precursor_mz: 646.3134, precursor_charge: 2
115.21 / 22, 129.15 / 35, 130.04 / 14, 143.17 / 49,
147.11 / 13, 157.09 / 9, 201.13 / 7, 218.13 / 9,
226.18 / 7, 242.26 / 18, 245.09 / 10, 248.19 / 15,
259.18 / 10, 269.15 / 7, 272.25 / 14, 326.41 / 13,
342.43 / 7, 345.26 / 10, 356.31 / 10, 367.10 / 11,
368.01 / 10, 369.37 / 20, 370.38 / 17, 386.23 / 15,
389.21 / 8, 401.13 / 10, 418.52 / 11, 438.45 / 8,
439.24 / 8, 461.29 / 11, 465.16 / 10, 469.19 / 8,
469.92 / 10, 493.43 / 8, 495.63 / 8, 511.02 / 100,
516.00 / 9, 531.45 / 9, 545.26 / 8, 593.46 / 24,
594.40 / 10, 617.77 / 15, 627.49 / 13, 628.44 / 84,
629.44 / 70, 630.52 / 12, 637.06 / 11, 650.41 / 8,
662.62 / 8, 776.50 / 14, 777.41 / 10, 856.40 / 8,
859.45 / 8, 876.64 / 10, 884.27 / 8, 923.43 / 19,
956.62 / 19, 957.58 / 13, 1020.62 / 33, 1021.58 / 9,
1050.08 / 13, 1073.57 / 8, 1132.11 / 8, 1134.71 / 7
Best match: AAEPM[+15.9949]EGTQLTK (confidence 99%)
Elemental formula: C53H90N14O21S; Calculated mass: 1290.6126 Da; Precursor error: -0.2 ppm; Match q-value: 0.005; From protein: Phenylalanine--tRNA ligase beta subunit (pheT, Q9RRX5); Organism: Deinococcus radiodurans
Labelled peaks: 115.21 a2 | 129.15 y1-18 | 143.17 b2 | 147.11 y1 | 248.19 y2 | 272.25 b3 | 369.37 b4 | 511.02 y9^2 | 776.50 y7 | 923.43 y8 | 1020.62 y9 | 1021.58 y9 M+1

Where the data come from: Enzyme: trypsin. Precursor fragmentation: HCD. Low-resolution MS/MS; allow 0.5 m/z on fragment masses.